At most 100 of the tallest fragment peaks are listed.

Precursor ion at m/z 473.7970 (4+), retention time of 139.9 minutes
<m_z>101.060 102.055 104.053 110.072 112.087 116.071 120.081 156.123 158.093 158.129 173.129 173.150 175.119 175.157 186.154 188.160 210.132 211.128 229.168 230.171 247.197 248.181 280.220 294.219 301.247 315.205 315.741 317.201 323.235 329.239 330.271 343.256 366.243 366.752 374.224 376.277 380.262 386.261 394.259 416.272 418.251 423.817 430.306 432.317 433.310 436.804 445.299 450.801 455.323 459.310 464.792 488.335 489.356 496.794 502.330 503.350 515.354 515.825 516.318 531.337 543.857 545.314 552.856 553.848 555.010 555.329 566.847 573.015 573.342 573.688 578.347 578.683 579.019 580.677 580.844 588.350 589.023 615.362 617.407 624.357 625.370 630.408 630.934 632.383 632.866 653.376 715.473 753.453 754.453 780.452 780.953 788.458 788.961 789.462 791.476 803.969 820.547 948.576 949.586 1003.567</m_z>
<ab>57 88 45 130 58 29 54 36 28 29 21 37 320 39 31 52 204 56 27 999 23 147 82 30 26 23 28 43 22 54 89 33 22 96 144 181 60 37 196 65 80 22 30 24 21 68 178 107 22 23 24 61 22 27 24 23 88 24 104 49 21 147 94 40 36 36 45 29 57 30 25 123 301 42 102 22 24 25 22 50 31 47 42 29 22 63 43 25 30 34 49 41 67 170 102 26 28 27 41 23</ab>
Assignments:
y1 175.119
y3(2+) 323.235
y4(2+) 366.752
y6(2+) 496.794
y9(2+) 653.376
b1(2+) 294.219
b3(2+) 394.259
b4(2+) 450.801
b5(2+) 516.318
b6(2+) 580.844
b7(2+) 624.357
y1-NH3 158.093
y2-NH3 515.354
y4-NH3 715.473
Imm-E 102.055
Imm-M 104.053
Imm-R-NH3 112.087
intact tag 230.171
Top candidate: (tmt)-K(tmt)AEIMESIK(tmt)R [very high]
Monoisotopic mass: 1891.1533 Da
Mass error: +2.9 ppm
Share of listed intensity explained: 35%
Bonds covered: 7 of 9
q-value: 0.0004
Source protein: Structural maintenance of chromosomes protein 1A (Smc1a, Q9CU62)
Position in protein: 500-509
Measured neutral mass: 1891.159 Da
Order not shown by the fragments: A2-E3, I8-K9

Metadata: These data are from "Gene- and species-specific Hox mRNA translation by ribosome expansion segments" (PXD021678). Organism: Mus musculus. Sample conditions: strain: C3H/10T1/2; material: cell lysate; extract: 4xS1m aptamer RNA pulldown, RNase A eluate. Digest: trypsin. Recorded with HCD fragmentation (instrument: LTQ Orbitrap Elite).